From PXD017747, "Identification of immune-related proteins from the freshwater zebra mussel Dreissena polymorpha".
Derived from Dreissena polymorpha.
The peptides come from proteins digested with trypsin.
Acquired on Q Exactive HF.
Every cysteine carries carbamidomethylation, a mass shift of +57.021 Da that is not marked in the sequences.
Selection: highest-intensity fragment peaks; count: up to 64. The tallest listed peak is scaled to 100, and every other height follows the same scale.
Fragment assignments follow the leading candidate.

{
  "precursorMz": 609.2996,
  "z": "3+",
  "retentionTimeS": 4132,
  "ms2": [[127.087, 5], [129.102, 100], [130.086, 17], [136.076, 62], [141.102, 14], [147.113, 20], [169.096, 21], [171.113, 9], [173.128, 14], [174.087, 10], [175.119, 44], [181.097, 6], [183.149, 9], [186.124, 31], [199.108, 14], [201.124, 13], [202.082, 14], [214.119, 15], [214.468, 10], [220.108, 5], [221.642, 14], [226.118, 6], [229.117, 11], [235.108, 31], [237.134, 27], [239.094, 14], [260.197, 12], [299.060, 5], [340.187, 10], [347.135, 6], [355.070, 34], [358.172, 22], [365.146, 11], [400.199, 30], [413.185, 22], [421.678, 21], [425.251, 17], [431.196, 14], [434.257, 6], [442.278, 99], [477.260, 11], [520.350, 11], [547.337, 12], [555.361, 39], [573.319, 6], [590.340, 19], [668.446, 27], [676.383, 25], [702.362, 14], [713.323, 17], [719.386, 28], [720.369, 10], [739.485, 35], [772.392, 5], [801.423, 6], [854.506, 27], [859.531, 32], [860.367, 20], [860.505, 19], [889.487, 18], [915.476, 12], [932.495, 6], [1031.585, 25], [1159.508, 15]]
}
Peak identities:
175.119 → y1+
477.260 → y3+
590.340 → y4+
719.386 → y5+
932.495 → y7+
202.082 → b2+
365.146 → b3+
573.319 → y4-NH3+
702.362 → y5-NH3+
801.423 → y6-NH3+
915.476 → y7-NH3+
347.135 → b3-H2O+
174.087 → a2+
431.196 → int. PTMT
136.076 → immonium Y
Match: NSYPTMTVNVELMK[Carbamyl]R (confidence 0.90)
Molecular formula: C77H128N22O25S2
Protein's organism: Dreissena polymorpha
Order not fixed by the main ion series: N1-S2, P4-V8, N9-V10, M13-K14